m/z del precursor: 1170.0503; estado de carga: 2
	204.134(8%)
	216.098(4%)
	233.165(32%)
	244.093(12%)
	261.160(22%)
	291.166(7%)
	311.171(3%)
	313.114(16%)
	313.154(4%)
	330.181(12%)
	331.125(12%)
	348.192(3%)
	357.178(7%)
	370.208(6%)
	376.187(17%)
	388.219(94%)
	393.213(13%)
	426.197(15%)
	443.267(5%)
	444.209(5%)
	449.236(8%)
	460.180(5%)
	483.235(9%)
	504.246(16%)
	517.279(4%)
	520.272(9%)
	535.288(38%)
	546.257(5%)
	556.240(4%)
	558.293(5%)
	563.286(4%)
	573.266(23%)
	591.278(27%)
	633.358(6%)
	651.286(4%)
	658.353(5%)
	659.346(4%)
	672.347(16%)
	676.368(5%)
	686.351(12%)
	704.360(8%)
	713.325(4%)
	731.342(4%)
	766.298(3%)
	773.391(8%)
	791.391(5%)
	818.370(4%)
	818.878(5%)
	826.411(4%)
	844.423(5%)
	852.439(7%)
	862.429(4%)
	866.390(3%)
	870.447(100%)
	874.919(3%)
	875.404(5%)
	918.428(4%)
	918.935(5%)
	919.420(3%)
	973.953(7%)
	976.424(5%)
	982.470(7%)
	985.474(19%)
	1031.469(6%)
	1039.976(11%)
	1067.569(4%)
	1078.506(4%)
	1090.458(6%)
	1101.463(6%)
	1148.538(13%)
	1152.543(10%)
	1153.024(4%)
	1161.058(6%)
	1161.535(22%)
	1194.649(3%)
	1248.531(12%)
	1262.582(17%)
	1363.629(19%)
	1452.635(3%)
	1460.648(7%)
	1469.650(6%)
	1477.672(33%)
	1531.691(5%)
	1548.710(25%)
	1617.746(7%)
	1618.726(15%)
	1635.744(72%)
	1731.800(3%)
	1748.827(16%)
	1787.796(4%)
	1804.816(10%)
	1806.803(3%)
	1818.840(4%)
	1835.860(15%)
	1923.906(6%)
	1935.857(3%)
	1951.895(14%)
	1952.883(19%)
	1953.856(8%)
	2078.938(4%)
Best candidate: FIDQSISANTNYDPTHFPSGK
Confidence: 99%
Alternative assignments: -
Intensity explained: 82%; Bond coverage: 18 of 20; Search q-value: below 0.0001; Taxon: Photorhabdus laumondii; Order not fixed by the main ion series: F1-I2, G20-K21
Explained peaks: 204.134 -> y2 | 291.166 -> y3 | 388.219 -> y4 | 535.288 -> y5 | 672.347 -> y6 | 773.391 -> y7 | 870.447 -> y8 | 985.474 -> y9 | 1148.538 -> y10 | 1262.582 -> y11 | 1363.629 -> y12 | 1477.672 -> y13 | 1548.710 -> y14 | 1635.744 -> y15 | 818.370 -> y15++ | 1748.827 -> y16 | 874.919 -> y16++ | 1835.860 -> y17 | 918.428 -> y17++ | 982.470 -> y18++ | 2078.938 -> y19 | 1039.976 -> y19++ | 261.160 -> b2 | 376.187 -> b3 | 504.246 -> b4 | 591.278 -> b5 | 704.360 -> b6 | 791.391 -> b7 | 862.429 -> b8 | 1469.650 -> b13 | 1804.816 -> b16 | 1951.895 -> b17 | 370.208 -> y4-H2O | 517.279 -> y5-H2O | 852.439 -> y8-H2O | 1460.648 -> y13-NH3 | 1531.691 -> y14-NH3 | 1618.726 -> y15-NH3 | 1731.800 -> y16-NH3 | 1818.840 -> y17-NH3 | 973.953 -> y18-NH3++ | 1031.469 -> y19-NH3++ | 573.266 -> b5-H2O | 686.351 -> b6-H2O | 844.423 -> b8-H2O | 1452.635 -> b13-NH3 | 1787.796 -> b16-NH3 | 233.165 -> a2 | 348.192 -> a3 | 563.286 -> a5 | 676.368 -> a6 | 1923.906 -> a17 | 1161.535 -> precursor-NH3++ | 216.098 -> internal QS | 244.093 -> internal DQ | 313.114 -> internal DQS-H2O | 331.125 -> internal DQS | 357.178 -> internal IDQ | 444.209 -> internal IDQS | 483.235 -> internal PTHF | 818.878 -> y15++ isotope | 918.935 -> y17++ isotope | 1952.883 -> b17 isotope | 1953.856 -> b17 2nd isotope

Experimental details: The specimen is from Photorhabdus laumondii. Cell pellets lysed in deoxycholate buffer, reduced with TCEP, alkylated with chloroacetamide, trypsin digested, desalted on C18 spin columns; nanoLC C18 30 min gradient on Q Exactive Plus, label-free quantification. Digestion protease: trypsin.